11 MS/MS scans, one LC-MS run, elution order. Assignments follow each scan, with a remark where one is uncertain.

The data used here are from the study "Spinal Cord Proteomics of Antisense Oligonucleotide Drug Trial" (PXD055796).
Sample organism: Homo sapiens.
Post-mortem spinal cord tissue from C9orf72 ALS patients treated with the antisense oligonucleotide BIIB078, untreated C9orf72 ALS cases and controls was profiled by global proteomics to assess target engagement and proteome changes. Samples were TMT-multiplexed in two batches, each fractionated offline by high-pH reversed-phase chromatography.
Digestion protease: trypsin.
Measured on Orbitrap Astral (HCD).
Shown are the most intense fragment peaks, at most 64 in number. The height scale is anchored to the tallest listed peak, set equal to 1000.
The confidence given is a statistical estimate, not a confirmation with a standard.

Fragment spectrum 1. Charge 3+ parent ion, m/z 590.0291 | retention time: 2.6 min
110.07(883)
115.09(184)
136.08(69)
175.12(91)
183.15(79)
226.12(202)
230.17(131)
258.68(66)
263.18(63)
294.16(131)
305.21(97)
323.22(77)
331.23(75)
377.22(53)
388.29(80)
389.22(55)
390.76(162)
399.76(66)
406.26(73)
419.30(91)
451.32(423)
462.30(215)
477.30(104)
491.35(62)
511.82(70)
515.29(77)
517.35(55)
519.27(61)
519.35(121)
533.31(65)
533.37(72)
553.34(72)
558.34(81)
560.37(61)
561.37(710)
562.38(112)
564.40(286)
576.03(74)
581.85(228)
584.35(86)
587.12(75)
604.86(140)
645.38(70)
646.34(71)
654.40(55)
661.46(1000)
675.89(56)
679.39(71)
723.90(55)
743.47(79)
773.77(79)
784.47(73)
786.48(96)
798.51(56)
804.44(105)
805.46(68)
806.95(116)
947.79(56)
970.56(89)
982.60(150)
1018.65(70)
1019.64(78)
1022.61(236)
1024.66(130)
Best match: [TMTpro]-R[Deamidated]VPQPSHPLK[TMTpro]
ID confidence: probable, 90%
Annotation:
110.07: immonium H
226.12: internal PQ
305.21: intact tag
331.23: y3(2+)
399.76: y4(2+)
451.32: y1
462.30: b1
533.37: a2
561.37: b2
564.40: y2
584.35: precursor-NH3(3+)
645.38: y9-NH3(2+)
661.46: y3
786.48: b4
798.51: y4
970.56: b6
982.60: y6

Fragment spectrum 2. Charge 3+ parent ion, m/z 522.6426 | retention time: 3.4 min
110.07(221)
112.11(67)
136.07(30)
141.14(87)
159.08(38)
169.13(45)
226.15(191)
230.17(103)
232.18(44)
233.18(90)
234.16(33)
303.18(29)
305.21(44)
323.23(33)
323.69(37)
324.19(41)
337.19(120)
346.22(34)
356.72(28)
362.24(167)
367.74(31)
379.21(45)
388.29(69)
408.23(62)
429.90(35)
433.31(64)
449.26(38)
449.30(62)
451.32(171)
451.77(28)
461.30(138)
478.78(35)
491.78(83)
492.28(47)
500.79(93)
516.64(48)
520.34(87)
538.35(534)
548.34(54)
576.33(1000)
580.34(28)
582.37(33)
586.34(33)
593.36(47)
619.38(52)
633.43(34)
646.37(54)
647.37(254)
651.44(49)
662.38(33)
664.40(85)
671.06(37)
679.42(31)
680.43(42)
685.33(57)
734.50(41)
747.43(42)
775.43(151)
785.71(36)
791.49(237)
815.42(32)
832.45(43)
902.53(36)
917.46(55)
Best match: [TMTpro]-GVDAQGT[Dehydrated]LSK[TMTpro]
ID confidence: probable, 90%
Annotation:
305.21: intact tag
362.24: b1
367.74: y4(2+)
433.31: a2
451.32: y1
451.77: y6-NH3(2+)
461.30: b2
516.64: precursor-H2O(3+)
520.34: y2-H2O
538.35: y2
548.34: a3
576.33: b3
619.38: a4
633.43: y3-H2O
647.37: b4
651.44: y3
747.43: a5
775.43: b5
791.49: y5
815.42: b6-NH3
832.45: b6
902.53: y6-NH3

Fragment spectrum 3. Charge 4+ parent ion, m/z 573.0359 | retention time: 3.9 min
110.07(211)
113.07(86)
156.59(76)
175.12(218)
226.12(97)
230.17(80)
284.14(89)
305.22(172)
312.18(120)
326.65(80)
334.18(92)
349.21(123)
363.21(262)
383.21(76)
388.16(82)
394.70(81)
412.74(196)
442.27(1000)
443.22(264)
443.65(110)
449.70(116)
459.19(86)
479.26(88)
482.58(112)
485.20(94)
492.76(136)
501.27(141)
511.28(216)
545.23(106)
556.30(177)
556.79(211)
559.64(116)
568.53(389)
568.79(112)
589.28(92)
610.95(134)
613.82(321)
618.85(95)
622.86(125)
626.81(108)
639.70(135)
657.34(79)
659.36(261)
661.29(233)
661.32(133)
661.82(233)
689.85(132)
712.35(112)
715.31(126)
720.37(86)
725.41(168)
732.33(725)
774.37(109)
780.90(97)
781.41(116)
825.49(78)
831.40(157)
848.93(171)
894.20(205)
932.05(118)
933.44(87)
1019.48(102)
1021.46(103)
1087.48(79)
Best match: [TMTpro]-HPWVC[Carbamidomethyl]Q[Deamidated]RSTVASMMHR via the M+1 peak
ID confidence: probable, 85%
Other contenders: something unlisted (outside chance, 15%)
Annotation:
110.07: immonium H
156.59: y2(2+)
175.12: y1
284.14: internal PW
305.22: intact tag
312.18: y2
363.21: b3(2+)
383.21: internal PWV
412.74: b4(2+)
442.27: b1
443.22: y3
492.76: b5(2+)
568.53: precursor-NH3(4+)
568.79: precursor-NH3(4+) 13C
626.81: b7-NH3(2+)
661.29: y5
725.41: b3
732.33: y6
831.40: y7
848.93: b12-H2O(2+)
1019.48: y9

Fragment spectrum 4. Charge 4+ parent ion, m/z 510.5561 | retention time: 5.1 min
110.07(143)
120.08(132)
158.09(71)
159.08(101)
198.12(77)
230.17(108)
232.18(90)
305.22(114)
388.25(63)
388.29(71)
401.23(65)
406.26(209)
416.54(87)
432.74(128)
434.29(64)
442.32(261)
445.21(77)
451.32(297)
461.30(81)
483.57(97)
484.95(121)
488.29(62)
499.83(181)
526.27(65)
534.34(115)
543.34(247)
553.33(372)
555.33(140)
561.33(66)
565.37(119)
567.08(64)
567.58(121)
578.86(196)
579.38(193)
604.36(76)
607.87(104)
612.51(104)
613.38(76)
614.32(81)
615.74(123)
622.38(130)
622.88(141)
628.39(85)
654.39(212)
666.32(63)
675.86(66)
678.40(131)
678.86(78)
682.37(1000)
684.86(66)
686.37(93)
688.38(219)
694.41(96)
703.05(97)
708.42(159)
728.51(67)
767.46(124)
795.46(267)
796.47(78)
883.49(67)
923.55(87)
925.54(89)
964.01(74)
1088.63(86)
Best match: [TMTpro]-TFEISASDK[TMTpro]K[TMTpro] via the M+1 peak
ID confidence: secure, 99%
Annotation:
120.08: immonium F
159.08: internal SA
305.22: intact tag
406.26: b1
434.29: y1-NH3
442.32: y2(2+)
451.32: y1
499.83: y3(2+)
534.34: y4-H2O(2+)
543.34: y4(2+)
553.33: b2
578.86: y5(2+)
622.38: y6(2+)
622.88: y6(2+) 13C
654.39: a3
682.37: b3
767.46: a4
795.46: b4

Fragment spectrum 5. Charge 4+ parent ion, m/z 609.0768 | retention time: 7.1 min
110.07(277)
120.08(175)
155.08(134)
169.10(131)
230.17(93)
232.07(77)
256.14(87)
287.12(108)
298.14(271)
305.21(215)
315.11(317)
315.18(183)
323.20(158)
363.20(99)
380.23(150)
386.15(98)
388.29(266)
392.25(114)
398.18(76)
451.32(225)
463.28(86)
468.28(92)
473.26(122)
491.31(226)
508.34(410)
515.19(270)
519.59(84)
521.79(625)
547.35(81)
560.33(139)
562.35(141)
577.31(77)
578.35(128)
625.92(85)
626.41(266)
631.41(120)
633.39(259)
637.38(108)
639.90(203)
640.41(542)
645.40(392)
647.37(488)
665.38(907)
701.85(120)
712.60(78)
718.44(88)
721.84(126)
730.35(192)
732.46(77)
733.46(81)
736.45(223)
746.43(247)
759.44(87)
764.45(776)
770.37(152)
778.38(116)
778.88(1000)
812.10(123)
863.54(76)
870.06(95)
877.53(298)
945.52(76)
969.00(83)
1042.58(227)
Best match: [TMTpro]-SVSSVLPGC[Carbamidomethyl]AEPWNHGK[TMTpro]
ID confidence: secure, 99%
Annotation:
110.07: immonium H
155.08: internal PG
232.07: internal C[Carbamidomethyl]A
298.14: internal AEP
305.21: intact tag
315.11: internal PGC[Carbamidomethyl]
323.20: y3(2+)
380.23: y4(2+)
386.15: internal PGC[Carbamidomethyl]A
392.25: b1
398.18: internal PWN
451.32: y1
473.26: y5(2+)
491.31: b2
508.34: y2
515.19: internal PGC[Carbamidomethyl]AE
519.59: y11(3+)
521.79: y6(2+)
560.33: b3-H2O
577.31: y7-H2O(2+)
578.35: b3
637.38: a4
645.40: y3
647.37: b4-H2O
665.38: b4
701.85: y9(2+)
721.84: y10-NH3(2+)
730.35: y10(2+)
736.45: a5
746.43: b5-H2O
759.44: y4
764.45: b5
770.37: y11-NH3(2+)
778.88: y11(2+)
877.53: b6
945.52: y5
1042.58: y6

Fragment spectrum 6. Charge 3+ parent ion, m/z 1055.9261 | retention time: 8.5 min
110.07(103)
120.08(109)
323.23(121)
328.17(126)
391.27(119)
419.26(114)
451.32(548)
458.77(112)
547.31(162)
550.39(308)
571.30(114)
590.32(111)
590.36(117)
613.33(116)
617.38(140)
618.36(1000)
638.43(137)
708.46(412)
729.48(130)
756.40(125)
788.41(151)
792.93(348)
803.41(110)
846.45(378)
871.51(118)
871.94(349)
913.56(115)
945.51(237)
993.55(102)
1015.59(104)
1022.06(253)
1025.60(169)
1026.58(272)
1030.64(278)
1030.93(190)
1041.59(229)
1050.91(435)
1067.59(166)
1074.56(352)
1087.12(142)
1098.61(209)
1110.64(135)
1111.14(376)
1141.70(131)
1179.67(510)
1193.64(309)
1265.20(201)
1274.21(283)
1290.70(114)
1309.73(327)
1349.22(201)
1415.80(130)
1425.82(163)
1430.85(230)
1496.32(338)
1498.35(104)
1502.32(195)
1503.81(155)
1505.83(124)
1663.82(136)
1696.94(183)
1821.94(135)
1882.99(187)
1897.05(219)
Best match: [TMTpro]-NQAPMVPAPVK[TMTpro]DEGPMVSASVK[TMTpro] via the M+1 peak
ID confidence: secure, 99%
Annotation:
328.17: internal PMV
391.27: a1
419.26: b1
451.32: y1
547.31: b2
550.39: y2
590.36: a3
618.36: b3
708.46: y4
846.45: b5
871.51: b11(2+)
945.51: b6
993.55: b13(2+)
1022.06: b14(2+)
1025.60: y7
1026.58: y14(2+)
1110.64: y16(2+)
1111.14: y16(2+) 13C
1179.67: y9
1193.64: b9-NH3
1265.20: y19-H2O(2+)
1274.21: y19(2+)
1290.70: y10-H2O
1309.73: b10
1349.22: b21-NH3(2+)

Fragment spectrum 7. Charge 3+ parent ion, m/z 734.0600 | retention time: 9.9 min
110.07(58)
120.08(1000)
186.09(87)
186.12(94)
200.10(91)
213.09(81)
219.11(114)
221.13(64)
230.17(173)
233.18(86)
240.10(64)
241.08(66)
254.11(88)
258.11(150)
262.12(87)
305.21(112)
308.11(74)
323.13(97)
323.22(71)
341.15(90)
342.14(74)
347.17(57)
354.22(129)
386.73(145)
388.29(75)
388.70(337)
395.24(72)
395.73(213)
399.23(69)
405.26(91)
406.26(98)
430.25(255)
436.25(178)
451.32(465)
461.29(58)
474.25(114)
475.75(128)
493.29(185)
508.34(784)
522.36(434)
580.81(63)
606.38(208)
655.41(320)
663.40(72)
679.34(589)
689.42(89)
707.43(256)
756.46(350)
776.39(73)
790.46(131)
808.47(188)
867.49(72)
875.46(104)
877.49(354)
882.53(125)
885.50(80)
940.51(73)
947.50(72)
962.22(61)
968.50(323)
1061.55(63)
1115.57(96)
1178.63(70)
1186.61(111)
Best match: [TMTpro]-TSLTTC[Carbamidomethyl]FAQETFGK[TMTpro] via the M+1 peak
ID confidence: secure, 99%
Annotation:
120.08: immonium F
200.10: internal AQ
219.11: internal FA
240.10: internal QE-H2O
258.11: internal QE
305.21: intact tag
308.11: internal C[Carbamidomethyl]F
347.17: internal FAQ
406.26: b1
451.32: y1
493.29: b2
508.34: y2
606.38: b3
655.41: y3
689.42: b4-H2O
707.43: b4
756.46: y4
790.46: b5-H2O
808.47: b5
867.49: y5-H2O
885.50: y5
940.51: a6
968.50: b6
1115.57: b7
1186.61: b8

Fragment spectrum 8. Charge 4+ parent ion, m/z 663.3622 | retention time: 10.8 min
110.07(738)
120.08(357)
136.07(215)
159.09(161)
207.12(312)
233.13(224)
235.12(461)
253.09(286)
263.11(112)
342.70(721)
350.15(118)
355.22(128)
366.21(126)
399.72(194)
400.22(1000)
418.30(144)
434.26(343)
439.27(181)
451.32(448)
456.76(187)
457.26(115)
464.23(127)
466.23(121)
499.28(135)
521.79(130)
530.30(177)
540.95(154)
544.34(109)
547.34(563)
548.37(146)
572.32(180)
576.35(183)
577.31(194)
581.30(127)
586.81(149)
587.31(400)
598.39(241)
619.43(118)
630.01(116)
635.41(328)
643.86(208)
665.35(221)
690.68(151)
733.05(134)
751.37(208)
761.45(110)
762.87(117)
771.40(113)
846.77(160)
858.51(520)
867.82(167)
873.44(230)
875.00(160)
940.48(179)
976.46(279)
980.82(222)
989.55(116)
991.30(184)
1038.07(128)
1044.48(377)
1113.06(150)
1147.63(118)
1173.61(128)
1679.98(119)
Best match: [TMTpro]-ELHDLFNLPHDRPYFK[TMTpro] via the M+1 peak
ID confidence: favoured, 65%
Other contenders: [TMTpro]-ELHDLFN[Deamidated]LPHDRPYFK[TMTpro] (outside chance, 25%)
Annotation, assuming the first:
110.07: immonium H
120.08: immonium F
136.07: immonium Y
207.12: internal PH-CO
235.12: internal PH
253.09: internal HD
342.70: b3(2+)
350.15: internal PHD
400.22: b4(2+)
434.26: b1
451.32: y1
456.76: b5(2+)
530.30: b6(2+)
547.34: b2
587.31: b7(2+)
598.39: y2
643.86: b8(2+)
761.45: y3
858.51: y4
1173.61: b7

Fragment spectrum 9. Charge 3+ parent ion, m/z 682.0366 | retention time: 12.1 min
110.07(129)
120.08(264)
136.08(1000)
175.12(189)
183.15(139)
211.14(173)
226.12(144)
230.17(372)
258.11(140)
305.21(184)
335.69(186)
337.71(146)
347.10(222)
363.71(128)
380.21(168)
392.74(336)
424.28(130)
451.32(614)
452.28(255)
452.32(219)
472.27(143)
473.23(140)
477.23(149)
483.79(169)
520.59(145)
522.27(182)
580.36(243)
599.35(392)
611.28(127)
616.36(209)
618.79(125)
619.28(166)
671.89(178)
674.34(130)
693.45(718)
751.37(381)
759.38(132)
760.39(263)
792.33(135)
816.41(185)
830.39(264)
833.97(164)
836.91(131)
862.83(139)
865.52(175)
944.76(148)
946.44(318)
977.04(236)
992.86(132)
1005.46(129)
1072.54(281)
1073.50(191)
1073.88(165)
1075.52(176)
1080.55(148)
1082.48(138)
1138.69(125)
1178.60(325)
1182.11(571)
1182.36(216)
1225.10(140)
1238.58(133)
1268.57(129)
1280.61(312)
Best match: [TMTpro]-FFC[Carbamidomethyl]GEQYILEK[TMTpro] via the M+2 peak
ID confidence: secure, 99%
Annotation:
120.08: immonium F
136.08: immonium Y
305.21: intact tag
347.10: internal C[Carbamidomethyl]GE
424.28: a1
451.32: y1
452.28: b1
580.36: y2
599.35: b2
693.45: y3
759.38: b3
760.39: b3 13C
816.41: b4
1073.50: b6

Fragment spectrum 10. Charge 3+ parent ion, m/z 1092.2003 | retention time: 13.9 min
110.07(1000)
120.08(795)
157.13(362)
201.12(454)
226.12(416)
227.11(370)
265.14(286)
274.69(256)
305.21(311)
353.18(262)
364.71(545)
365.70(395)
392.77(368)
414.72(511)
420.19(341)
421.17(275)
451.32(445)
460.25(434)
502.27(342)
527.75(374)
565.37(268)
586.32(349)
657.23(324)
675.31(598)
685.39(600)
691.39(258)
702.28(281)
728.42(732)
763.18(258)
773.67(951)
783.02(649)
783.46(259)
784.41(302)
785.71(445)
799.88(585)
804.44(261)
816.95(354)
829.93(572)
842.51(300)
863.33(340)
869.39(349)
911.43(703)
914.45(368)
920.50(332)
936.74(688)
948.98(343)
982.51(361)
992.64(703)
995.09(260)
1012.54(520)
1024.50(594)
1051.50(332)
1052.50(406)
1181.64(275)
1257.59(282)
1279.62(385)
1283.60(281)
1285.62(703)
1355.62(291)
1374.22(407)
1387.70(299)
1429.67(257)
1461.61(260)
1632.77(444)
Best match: [TMTpro]-MC[Carbamidomethyl]SWSLDM[Oxidation]LSTPQESMELVYNK[TMTpro] via the M+1 peak
ID confidence: outside chance, 25%
Other contenders: [TMTpro]-MC[Carbamidomethyl]SWSLDMLSTPQESM[Oxidation]ELVYNK[TMTpro] via the M+1 peak (outside chance, 20%); something unlisted (uncertain, 55%)
Annotation, assuming the first:
305.21: intact tag
364.71: y3(2+)
451.32: y1
565.37: y2
728.42: y3
869.39: b4
1051.50: b6-H2O
1052.50: b6-H2O 13C
1632.77: b11

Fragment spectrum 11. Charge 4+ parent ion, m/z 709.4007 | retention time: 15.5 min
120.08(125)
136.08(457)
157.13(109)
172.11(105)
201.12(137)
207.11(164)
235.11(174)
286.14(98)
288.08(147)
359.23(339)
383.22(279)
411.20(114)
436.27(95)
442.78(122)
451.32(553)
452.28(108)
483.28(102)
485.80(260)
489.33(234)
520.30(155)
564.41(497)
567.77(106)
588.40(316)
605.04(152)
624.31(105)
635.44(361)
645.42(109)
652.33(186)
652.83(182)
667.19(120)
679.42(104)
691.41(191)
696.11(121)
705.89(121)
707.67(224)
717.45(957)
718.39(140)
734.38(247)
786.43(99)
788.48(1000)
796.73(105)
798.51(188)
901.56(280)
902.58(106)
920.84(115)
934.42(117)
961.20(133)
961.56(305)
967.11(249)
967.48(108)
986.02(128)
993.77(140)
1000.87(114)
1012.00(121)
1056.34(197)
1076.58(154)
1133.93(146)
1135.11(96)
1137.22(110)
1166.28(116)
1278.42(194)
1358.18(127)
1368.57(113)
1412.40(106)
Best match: [TMTpro]-LAVEALSSLDGDLAGRYYALK[TMTpro] via the M+1 peak
ID confidence: probable, 90%
Annotation:
136.08: immonium Y
201.12: internal LS
207.11: internal YA-CO
235.11: internal YA
286.14: internal LDG
288.08: internal DGD
451.32: y1
489.33: b2
564.41: y2
588.40: b3
635.44: y3
717.45: b4
788.48: b5
798.51: y4
901.56: b6
961.56: y5